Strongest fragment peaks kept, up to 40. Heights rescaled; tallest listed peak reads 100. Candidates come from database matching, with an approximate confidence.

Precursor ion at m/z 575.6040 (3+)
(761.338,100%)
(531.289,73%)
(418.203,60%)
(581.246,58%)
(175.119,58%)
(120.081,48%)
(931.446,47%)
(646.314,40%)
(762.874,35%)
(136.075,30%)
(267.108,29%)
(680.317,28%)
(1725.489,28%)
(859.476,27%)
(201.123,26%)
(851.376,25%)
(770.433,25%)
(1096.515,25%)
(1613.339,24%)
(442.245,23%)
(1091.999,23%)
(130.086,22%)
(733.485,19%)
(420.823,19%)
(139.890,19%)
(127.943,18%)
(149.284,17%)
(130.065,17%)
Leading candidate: HEWQVNGLDDIQDR
ID confidence: 99%
Mods: none
Formula: C73H109N23O26
Precursor mass error: -0.7 ppm
Observed mass: 1723.790 Da
Labelled peaks: 175.119 = y1, 267.108 = b2, 418.203 = y3, 531.289 = y4, 581.246 = b4, 646.314 = y5, 680.317 = b5, 761.338 = y6, 851.376 = b7, 931.446 = y8

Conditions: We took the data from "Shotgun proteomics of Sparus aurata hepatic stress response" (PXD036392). This one is from Sparus aurata. Recorded for this sample: material: liver; trial: net handling; time: 45 days. Cleavage enzyme: trypsin. Instrument = Q Exactive.